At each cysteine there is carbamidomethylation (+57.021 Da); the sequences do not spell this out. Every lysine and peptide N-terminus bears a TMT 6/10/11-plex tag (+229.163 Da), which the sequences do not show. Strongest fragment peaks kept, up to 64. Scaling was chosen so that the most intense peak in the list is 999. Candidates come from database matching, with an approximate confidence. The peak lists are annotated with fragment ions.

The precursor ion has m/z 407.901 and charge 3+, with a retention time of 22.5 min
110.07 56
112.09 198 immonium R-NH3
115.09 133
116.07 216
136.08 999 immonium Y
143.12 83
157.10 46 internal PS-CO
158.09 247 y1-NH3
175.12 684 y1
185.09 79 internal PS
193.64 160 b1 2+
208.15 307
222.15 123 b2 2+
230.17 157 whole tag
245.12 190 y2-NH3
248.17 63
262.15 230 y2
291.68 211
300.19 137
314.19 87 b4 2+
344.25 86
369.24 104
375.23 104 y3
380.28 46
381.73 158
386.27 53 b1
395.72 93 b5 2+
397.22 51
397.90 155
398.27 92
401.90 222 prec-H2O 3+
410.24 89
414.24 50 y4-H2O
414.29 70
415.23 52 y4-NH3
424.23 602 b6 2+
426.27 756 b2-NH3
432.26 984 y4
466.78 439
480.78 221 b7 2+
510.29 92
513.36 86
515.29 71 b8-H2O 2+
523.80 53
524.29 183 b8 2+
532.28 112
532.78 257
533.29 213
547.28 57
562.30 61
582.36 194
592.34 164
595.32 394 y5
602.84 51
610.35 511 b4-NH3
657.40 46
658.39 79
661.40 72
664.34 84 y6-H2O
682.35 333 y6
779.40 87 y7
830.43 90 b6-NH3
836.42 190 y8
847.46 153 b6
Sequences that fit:
* RGPSYGLSR: almost certain
Elemental formula: C50[13C]4H89N16[15N]O15
Calculated mass: 1220.6829 Da
Intensity explained: 68%
Neutral mass: 1220.681 Da
Peptide ends: one end was not made by the enzyme
Residues whose order the peaks leave open: none

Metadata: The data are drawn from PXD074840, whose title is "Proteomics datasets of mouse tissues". The sample material stems from Mus musculus. Tissue lysis in RIPA, acetone precipitation, trypsin digestion, TMT11plex labelling, ZIC-HILIC glycopeptide enrichment; Vanquish Neo nanoLC, Orbitrap Exploris 240, DDA stepped HCD. Sample conditions: strain: C57BL/6N; sex: male and female mixed in TMT set. The digest was prepared with trypsin. Instrument: Orbitrap Exploris 240; fragmentation: HCD.